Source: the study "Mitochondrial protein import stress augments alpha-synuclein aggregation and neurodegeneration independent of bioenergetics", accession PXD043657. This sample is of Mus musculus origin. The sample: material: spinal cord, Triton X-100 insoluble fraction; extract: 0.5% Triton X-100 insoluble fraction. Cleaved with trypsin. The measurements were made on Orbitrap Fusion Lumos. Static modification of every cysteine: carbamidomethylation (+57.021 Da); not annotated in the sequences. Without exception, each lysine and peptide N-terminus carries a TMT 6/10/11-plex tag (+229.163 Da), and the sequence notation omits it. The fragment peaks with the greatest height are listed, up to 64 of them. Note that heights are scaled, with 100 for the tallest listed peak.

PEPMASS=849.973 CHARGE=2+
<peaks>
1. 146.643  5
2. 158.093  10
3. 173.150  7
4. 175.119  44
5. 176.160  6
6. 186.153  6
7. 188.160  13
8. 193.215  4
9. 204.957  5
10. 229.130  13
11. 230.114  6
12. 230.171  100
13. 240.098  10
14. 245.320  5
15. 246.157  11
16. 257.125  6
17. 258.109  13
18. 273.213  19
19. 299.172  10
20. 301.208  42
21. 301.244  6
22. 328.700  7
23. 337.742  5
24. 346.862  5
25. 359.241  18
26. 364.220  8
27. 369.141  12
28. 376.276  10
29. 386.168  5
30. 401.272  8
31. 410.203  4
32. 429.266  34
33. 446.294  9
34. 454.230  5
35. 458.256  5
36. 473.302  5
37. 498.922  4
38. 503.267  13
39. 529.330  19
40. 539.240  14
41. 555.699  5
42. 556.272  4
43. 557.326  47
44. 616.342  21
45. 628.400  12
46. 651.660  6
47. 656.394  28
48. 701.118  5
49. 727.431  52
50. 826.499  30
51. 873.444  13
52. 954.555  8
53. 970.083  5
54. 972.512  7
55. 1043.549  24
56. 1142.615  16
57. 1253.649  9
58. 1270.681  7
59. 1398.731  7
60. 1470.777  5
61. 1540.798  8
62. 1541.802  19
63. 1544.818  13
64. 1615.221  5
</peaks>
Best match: AQQVAVQEQEIAR
Confidence in the match: 0.99
Modifications: only the fixed ones; Chemical formula: C69[13C]4H124N21[15N]O24; Theoretical neutral mass: 1697.9263 Da; Explained intensity: 73%; Backbone bonds with an ion: 11 of 12; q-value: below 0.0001; Protein's organism: Mus musculus; Measured neutral mass: 1697.931 Da; Stretches of unproven order: Q9-E10
Fragment ions: 175.119: y1, 246.157: y2, 359.241: y3, 616.342: y5, 873.444: y7, 972.512: y8, 1043.549: y9, 1142.615: y10, 1270.681: y11, 1398.731: y12, 301.208: b1, 429.266: b2, 557.326: b3, 656.394: b4, 727.431: b5, 826.499: b6, 954.555: b7, 158.093: y1-NH3, 229.130: y2-NH3, 1253.649: y11-NH3, 273.213: a1, 401.272: a2, 529.330: a3, 628.400: a4, 230.114: QE-CO internal, 240.098: QE-H2O internal, 257.125: QQ internal, 258.109: QE internal, 299.172: QVA internal, 386.168: QEQ internal, 230.171: tag ion